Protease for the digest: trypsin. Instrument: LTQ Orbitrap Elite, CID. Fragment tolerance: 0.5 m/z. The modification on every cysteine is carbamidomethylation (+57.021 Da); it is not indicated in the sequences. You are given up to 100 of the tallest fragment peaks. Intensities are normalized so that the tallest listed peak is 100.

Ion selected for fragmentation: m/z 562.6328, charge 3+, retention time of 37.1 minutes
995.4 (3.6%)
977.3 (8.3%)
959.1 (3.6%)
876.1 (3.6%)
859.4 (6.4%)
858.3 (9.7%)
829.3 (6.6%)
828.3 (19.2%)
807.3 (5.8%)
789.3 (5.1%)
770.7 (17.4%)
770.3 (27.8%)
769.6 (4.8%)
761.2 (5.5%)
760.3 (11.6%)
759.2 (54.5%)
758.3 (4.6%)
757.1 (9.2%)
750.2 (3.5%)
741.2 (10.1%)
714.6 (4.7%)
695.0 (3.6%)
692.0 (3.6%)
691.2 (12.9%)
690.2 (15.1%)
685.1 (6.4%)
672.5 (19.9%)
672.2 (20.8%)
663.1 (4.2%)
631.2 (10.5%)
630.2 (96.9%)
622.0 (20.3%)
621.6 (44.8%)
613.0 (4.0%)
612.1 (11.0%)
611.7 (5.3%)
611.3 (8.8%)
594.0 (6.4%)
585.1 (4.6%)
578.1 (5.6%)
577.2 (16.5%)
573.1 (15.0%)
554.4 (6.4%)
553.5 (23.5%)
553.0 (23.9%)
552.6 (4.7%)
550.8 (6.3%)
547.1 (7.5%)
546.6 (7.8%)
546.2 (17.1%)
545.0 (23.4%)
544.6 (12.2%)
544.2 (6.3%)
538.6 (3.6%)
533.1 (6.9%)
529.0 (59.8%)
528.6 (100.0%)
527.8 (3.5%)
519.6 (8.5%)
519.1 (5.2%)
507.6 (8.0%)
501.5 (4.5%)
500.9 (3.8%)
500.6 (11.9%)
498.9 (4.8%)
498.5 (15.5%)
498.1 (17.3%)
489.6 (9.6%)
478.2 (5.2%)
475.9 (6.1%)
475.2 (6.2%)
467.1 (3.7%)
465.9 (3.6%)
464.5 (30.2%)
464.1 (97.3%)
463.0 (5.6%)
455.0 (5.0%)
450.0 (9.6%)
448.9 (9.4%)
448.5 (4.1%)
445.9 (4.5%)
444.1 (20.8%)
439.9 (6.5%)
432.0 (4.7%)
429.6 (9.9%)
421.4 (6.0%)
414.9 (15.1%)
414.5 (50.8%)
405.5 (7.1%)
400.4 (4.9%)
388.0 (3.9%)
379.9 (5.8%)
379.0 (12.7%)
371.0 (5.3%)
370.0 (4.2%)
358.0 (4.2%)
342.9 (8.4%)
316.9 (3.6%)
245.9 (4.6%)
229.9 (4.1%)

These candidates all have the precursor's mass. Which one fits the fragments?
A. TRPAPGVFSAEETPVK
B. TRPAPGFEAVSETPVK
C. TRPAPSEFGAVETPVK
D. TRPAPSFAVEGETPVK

Choice D (TRPAPSFAVEGETPVK). Matching the b and y ions to the spectrum gives 10 for A, 14 for B, 14 for C and 20 for D.

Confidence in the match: secure, 99%
Explained peaks: 528.6: b10^2; 464.1: b9^2; 630.2: y6; 759.2: y7; 414.5: b8^2; 621.6: b12^2; 770.3: b15^2; 444.1: y4; 672.2: b13^2; 828.3: b8; 573.1: y5; 379.0: b7^2; 760.3: y7 13C; 631.2: y6 13C; 741.2: y7-18; 429.6: y8^2; 858.3: y8; 757.1: b7; 519.6: b10-18^2; 829.3: b8 13C; 859.4: y8 13C; 758.3: b7 13C; 538.6: y10^2